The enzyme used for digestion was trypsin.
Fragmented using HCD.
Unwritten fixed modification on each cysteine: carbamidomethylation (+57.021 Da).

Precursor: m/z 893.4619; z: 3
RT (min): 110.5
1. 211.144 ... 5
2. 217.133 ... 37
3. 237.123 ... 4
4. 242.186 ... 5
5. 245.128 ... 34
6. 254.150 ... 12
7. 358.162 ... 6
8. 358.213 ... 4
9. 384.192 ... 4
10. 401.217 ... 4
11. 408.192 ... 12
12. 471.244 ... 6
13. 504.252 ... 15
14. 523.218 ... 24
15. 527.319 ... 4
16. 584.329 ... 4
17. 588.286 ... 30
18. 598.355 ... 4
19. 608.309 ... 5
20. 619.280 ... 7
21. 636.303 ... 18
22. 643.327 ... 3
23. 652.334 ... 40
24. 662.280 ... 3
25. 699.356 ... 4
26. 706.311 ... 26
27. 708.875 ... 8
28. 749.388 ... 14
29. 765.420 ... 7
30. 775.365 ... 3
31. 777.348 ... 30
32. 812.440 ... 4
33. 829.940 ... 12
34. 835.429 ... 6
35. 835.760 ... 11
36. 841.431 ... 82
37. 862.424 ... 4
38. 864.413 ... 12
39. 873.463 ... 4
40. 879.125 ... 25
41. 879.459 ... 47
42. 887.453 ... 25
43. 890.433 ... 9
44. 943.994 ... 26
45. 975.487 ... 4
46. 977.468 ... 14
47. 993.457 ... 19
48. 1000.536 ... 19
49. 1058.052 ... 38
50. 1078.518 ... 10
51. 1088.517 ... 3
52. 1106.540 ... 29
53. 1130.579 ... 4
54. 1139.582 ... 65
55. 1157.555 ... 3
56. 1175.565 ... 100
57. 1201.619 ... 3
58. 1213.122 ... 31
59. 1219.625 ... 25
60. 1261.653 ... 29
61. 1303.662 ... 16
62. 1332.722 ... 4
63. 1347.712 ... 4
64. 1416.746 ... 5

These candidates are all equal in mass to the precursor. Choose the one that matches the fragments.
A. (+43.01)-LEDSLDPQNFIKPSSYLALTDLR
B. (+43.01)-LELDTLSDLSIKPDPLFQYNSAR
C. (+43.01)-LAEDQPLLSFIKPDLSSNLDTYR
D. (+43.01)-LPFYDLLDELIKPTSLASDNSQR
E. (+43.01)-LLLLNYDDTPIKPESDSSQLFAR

D, which is (+43.01)-LPFYDLLDELIKPTSLASDNSQR.

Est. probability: 0.99
Fragment annotation:
1175.565 → y11
841.431 → y22+++
1139.582 → y20++
652.334 → y12++
1058.052 → y19++
217.133 → internal-PF-CO
245.128 → internal-PF
1213.122 → y21++
588.286 → y11++
777.348 → y7
1261.653 → y22++
943.994 → y17++
706.311 → y6
887.453 → y16++
523.218 → internal-PFYD
1000.536 → y18++
636.303 → internal-PFYDL
1303.662 → y12
504.252 → y4
977.468 → y9
749.388 → internal-PFYDLL
829.940 → y15++
408.192 → internal-PFY
254.150 → b2
1078.518 → y10
890.433 → y8
708.875 → y13++
619.280 → y5
765.420 → y14++
358.162 → internal-LDE
471.244 → internal-LLDE
1416.746 → y13
242.186 → internal-IK
401.217 → b3
1130.579 → y20-H2O++
643.327 → y12-H2O++
1157.555 → y11-H2O